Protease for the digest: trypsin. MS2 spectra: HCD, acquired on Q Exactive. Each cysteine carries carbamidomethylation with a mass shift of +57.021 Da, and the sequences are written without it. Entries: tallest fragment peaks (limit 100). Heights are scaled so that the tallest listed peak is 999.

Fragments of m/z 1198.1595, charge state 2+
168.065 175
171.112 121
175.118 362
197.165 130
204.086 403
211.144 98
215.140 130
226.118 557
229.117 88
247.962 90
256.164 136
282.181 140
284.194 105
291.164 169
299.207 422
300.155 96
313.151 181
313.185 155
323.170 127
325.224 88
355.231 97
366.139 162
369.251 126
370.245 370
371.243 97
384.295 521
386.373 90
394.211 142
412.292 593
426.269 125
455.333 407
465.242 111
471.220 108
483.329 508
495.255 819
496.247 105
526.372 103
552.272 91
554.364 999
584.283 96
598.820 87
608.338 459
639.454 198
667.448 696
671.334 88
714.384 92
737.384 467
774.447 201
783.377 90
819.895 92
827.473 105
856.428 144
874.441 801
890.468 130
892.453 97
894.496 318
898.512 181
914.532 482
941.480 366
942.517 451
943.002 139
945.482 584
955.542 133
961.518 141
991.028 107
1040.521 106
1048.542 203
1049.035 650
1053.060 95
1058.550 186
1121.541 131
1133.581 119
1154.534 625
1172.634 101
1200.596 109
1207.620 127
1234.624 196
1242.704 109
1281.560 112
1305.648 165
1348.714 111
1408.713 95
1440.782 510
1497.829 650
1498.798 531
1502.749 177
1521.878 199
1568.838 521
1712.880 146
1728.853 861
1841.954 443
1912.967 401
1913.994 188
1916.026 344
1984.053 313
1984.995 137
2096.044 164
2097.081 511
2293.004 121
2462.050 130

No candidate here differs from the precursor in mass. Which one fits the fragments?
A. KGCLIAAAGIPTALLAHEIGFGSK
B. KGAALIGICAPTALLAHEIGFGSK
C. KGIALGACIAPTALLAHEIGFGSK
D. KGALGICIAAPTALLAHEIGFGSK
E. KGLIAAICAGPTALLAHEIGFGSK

E, i.e. KGLIAAICAGPTALLAHEIGFGSK. Tally of matched b and y ions: 13 for A, 14 for B, 17 for C, 13 for D and 26 for E.

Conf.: confident, 99%
Fragment annotation: b6 = 554.36, y17 = 1728.85, y5 = 495.26, y8 = 874.44, b7 = 667.45, y15 = 1497.83, b4 = 412.29, y9 = 945.48, AGP internal = 226.12, a4 = 384.30, y16 = 1568.84, y21 = 2097.08, y14 = 1440.78, b5 = 483.33, y7 = 737.38, y6 = 608.34, b19-NH3^2 = 942.52, y18 = 1841.95, b3 = 299.21, a5 = 455.33, y19 = 1912.97, b18^2 = 894.50, y20 = 1984.05, b16 = 1521.88, a7 = 639.45, y10 = 1058.55, b9 = 898.51, y3 = 291.16, y8-H2O = 856.43, b3-NH3 = 282.18, IAA internal = 256.16, b10 = 955.54, LIAA internal = 369.25, GL internal = 171.11, y12 = 1242.70, GLI internal = 284.19, b8 = 827.47, a6 = 526.37, GLIA internal = 355.23, EIG internal = 300.16